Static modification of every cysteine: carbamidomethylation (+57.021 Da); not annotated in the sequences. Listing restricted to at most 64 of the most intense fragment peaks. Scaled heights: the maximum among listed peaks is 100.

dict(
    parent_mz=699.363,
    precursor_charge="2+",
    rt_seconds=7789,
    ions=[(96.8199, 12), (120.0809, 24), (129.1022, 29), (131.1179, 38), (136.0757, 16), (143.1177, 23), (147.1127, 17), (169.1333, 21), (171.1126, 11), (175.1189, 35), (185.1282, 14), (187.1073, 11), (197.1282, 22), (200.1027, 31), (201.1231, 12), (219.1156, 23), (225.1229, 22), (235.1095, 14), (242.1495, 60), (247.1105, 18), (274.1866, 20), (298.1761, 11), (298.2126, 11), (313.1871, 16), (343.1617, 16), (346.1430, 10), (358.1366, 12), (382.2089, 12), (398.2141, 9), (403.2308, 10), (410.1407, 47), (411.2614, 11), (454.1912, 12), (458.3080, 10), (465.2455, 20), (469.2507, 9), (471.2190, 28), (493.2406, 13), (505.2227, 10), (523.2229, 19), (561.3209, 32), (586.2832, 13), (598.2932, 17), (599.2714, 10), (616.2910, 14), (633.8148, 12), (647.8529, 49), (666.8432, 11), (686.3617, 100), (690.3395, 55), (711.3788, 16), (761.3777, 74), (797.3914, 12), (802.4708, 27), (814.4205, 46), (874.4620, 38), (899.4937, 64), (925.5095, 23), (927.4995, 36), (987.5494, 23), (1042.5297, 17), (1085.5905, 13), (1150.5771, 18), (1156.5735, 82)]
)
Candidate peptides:
* LQNDIQPWQ(deam)VR - 99%
Calculated mass: 1396.7099 Da; Cleavages seen: 8 of 10; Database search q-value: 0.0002; Observed mass: 1396.711 Da; Order taken from the database: L1-Q2, P7-W8
Matched peaks: y1 (175.1189), y2 (274.1866), y3 (403.2308), y5 (686.3617), y6 (814.4205), y7 (927.4995), y8 (1042.5297), y9 (1156.5735), b2 (242.1495), b4 (471.2190), y6-NH3 (797.3914), y10-H2O²⁺ (633.8148), b2-NH3 (225.1229), b4-NH3 (454.1912), NDI internal (343.1617), QND internal (358.1366)

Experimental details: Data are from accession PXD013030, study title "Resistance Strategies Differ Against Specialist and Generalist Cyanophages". Experimental condition: organism: Synechococcus; treatment: cyanophage infection. Proteins were cut into peptides with trypsin. Fragmentation was carried out by HCD, with Q Exactive as the instrument.